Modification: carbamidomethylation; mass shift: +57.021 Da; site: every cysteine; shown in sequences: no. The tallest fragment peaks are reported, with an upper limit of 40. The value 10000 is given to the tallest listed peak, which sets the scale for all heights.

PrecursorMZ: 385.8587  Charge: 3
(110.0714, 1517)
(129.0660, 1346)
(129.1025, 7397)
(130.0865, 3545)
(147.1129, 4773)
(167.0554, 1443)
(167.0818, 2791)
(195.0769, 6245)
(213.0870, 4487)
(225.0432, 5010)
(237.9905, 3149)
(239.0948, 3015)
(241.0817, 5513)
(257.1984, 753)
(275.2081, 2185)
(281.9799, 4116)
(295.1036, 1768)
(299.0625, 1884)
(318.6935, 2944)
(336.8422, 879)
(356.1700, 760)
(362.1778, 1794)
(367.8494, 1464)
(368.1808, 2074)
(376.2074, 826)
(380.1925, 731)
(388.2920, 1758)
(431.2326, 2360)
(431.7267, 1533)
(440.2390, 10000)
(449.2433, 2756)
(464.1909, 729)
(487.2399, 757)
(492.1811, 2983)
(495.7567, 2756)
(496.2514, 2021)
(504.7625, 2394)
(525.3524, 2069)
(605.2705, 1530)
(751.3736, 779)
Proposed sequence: EEENEHLKK
Probability correct: 0.99
Cleavages seen: 5 of 8 | Protein match: Cerebellar degeneration-related protein 2 (CDR2, Q01850) | Protein positions: 192-200
Ions assigned: y7-H2O^2+ at 440.2390 | y1-H2O at 129.1025 | b2-H2O at 241.0817 | y1 at 147.1129 | y1-NH3 at 130.0865 | y5-H2O^2+ at 318.6935 | y7^2+ at 449.2433 | y8-H2O^2+ at 504.7625 | y2 at 275.2081 | y4 at 525.3524 | y3 at 388.2920 | imm. H at 110.0714 | y6-NH3^2+ at 376.2074 | y2-H2O at 257.1984 | int EHL at 380.1925

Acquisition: The sample comes from Homo sapiens. Which fragmentation method? HCD.